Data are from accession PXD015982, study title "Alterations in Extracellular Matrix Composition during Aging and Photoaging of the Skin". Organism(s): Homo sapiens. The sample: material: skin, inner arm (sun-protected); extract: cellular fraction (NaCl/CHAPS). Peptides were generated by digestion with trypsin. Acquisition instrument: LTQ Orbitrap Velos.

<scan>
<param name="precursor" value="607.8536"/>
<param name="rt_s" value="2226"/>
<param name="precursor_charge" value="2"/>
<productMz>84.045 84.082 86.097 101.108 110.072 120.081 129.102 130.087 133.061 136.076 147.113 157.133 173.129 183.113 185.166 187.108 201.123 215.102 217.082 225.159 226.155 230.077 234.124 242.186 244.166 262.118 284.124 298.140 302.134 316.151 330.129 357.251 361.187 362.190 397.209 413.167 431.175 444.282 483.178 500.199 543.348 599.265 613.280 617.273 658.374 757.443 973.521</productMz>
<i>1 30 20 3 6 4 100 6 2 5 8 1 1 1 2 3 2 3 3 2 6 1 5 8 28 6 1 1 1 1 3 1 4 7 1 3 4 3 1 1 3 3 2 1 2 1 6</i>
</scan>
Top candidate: LKTDVDVSLPK
Posterior probability: 99%
Also possible: -
Mass error: +0.7 ppm
Bonds covered: 8 of 10
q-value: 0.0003
Protein: Neuroblast differentiation-associated protein AHNAK (AHNAK, Q09666)
Position in protein: 1593-1603
Taxon: Homo sapiens
Precursor neutral mass: 1213.693 Da
Peak identities: y1 (147.113), y2 (244.166), y3 (357.251), y4 (444.282), y5 (543.348), y6 (658.374), y7 (757.443), y9 (973.521), b2 (242.186), y1-H2O (129.102), y1-NH3 (130.087), y2-H2O (226.155), b2-NH3 (225.159), int(DVS-H2O) (284.124), int(TDV-H2O) (298.140), int(DVS) (302.134), int(TDV) (316.151), int(DVD) (330.129), int(TDVD) (431.175), Imm-K-NH3 (84.082), Imm-L/I (86.097), Imm-K (101.108)